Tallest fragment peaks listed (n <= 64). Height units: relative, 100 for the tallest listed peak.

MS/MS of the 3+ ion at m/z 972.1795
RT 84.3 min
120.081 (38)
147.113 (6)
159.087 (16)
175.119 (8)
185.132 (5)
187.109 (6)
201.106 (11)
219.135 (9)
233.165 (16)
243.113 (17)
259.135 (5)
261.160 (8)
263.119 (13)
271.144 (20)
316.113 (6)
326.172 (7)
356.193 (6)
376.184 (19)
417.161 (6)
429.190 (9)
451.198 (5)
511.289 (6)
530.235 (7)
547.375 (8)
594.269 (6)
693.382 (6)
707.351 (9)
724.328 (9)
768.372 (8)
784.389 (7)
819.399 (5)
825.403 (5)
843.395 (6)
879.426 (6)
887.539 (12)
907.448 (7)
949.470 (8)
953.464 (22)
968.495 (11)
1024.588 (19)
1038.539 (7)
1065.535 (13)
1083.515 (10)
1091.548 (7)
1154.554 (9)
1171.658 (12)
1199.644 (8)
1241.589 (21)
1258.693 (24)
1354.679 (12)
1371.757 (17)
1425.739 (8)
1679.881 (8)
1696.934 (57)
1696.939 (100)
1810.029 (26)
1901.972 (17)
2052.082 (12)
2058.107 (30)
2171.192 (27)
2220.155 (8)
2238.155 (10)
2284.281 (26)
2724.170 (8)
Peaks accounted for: 175.119 y1 | 887.539 y8 | 1024.588 y9 | 1171.658 y10 | 1258.693 y11 | 1696.939 y15 | 1810.029 y16 | 261.160 b2 | 376.184 b3 | 233.165 a2 | 316.113 internal DAE | 326.172 internal PEV | 356.193 internal NQI | 417.161 internal DAET | 429.190 internal WNQ | 530.235 internal TWNQ | 120.081 imm(F)
Call: LFDAETWNQIPEVLSFHNLTITGLR
Certainty: 90%
Molecular formula: C134H204N34O39
Calculated monoisotopic mass: 2913.5025 Da
Matched intensity: 37%
Backbone bonds with an ion: 9 of 24
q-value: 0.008
Precursor neutral mass: 2913.517 Da
Order not fixed by the main ion series: L1-F2, A4-Q9, P11-L14, N18-L24

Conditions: Enzyme: trypsin.